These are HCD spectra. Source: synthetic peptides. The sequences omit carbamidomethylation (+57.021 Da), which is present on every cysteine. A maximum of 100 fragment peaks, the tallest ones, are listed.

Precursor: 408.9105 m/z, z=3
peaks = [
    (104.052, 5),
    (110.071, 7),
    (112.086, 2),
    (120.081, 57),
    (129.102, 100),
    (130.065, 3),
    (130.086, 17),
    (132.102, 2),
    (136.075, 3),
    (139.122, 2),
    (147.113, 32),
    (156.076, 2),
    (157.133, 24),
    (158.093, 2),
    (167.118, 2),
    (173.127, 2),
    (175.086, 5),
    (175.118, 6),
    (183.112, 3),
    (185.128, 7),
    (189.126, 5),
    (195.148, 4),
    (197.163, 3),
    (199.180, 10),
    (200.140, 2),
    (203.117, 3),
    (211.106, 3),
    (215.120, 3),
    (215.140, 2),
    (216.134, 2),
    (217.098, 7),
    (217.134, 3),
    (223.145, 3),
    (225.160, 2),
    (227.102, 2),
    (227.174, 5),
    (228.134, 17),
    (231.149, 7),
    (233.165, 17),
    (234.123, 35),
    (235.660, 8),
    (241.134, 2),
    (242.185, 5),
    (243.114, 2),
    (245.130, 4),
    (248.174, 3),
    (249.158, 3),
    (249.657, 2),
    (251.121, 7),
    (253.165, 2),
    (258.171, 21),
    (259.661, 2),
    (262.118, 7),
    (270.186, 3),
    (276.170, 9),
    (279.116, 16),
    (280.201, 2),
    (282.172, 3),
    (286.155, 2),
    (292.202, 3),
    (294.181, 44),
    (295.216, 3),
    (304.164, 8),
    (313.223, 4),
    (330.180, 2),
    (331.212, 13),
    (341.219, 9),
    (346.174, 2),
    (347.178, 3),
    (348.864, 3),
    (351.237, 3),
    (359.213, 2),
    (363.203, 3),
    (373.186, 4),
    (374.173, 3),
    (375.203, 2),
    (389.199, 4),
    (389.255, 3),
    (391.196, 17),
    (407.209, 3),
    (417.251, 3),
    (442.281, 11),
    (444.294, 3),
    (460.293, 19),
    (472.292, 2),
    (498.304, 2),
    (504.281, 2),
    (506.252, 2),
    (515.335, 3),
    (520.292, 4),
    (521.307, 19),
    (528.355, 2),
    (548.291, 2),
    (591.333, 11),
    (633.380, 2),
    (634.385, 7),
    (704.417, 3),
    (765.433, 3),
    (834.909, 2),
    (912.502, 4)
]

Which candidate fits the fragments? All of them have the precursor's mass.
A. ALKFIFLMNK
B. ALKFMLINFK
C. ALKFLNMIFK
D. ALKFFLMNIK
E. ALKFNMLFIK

B, that is, ALKFMLINFK.

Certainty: 0.99
Fragment matches: 147.113 y1+, 294.181 y2+, 521.307 y4+, 765.433 y6+, 912.502 y7+, 185.128 b2+, 313.223 b3+, 460.293 b4+, 591.333 b5+, 704.417 b6+, 129.102 y1-H2O+, 130.086 y1-NH3+, 276.170 y2-H2O+, 391.196 y3-NH3+, 504.281 y4-NH3+, 167.118 b2-H2O+, 295.216 b3-H2O+, 442.281 b4-H2O+, 157.133 a2+, 341.219 internal LIN, 375.203 internal INF, 389.255 internal LKF, 407.209 internal KFM, 520.292 internal LKFM, 104.052 imm. M, 120.081 imm. F